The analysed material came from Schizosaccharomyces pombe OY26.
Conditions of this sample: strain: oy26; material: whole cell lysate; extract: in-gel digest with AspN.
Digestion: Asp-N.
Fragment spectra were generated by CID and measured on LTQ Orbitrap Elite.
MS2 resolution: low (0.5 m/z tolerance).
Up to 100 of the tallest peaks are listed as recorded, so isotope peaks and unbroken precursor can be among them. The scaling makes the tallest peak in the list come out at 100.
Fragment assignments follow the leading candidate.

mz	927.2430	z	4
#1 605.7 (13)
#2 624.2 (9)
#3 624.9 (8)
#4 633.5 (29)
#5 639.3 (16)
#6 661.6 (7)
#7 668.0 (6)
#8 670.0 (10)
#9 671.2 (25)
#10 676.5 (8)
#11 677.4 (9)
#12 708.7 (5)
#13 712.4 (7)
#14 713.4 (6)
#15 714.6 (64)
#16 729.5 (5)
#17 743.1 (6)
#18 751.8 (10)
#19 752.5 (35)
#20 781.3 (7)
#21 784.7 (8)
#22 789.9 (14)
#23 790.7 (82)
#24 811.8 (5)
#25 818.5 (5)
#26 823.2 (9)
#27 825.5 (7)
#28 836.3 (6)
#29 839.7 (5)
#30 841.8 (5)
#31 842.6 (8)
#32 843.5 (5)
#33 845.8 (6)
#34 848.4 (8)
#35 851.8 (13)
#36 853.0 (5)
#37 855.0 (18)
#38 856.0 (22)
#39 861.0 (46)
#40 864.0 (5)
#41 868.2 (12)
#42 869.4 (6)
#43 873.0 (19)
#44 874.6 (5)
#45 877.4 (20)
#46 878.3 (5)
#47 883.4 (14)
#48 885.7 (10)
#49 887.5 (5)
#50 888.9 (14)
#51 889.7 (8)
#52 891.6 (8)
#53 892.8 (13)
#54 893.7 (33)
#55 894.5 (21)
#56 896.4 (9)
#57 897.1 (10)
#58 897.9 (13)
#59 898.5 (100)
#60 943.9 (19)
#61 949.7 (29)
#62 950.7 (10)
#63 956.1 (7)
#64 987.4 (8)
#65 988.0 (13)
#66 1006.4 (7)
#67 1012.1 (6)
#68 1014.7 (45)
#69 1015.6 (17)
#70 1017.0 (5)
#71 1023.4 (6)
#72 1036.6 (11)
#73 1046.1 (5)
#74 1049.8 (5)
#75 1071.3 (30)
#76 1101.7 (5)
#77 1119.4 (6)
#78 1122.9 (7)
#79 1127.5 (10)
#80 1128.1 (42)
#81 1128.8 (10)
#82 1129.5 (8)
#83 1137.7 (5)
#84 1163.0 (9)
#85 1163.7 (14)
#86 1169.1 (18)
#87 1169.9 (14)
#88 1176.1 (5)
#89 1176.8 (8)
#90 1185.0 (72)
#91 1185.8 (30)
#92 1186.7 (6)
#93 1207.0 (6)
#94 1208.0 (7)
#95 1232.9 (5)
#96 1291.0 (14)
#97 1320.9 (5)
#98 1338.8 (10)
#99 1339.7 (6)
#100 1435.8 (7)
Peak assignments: 943.9 y9; 1071.3 b20^2; 752.5 b21^3; 1185.0 b22^2; 898.5 b25^3; 676.5 b7-NH3; 1014.7 y10 or b19^2; 1128.1 y11 or b21^2
Rank 1: DYSGAQAIKALRESSVHTILINPNIATIQSSHSLA (very likely, 90%)
Theoretical neutral mass: 3704.9486 Da | Precursor mass error: -1.5 ppm | Intensity explained: 24% | Cleavages seen: 5 of 34 | Protein's organism: Schizosaccharomyces pombe | Order not shown by the fragments: D1-L20, P23-I25, T27-A35